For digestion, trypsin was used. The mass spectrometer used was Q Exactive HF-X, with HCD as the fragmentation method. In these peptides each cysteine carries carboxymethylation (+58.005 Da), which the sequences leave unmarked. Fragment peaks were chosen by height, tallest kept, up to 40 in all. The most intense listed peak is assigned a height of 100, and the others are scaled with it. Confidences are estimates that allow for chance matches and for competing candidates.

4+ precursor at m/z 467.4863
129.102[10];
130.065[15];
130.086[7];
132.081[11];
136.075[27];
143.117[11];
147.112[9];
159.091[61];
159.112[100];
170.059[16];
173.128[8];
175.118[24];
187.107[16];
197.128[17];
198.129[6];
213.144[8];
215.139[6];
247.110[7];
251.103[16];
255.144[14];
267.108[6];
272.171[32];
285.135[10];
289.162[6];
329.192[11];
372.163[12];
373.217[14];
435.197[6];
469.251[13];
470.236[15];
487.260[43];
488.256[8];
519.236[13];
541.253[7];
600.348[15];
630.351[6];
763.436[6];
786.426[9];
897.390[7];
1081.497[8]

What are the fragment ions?
y1 +R	175.12
y2 +P	272.17
y3 +T	373.22
y4 +N	487.26
y5 +I	600.35
y6 +W	786.43
b2 +SV	187.11
b8	897.39
b10 +LA	1081.50
b10++	541.25
y2-NH3	255.14
y4-H2O	469.25
y4-NH3	470.24
a2	159.11
int. HF	285.14
int. SHF	372.16
immonium W	159.09

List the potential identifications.
1. SVDSHFSHLAWINTPR: 0.99

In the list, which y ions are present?
y1, y2, y3, y4, y5 and y6.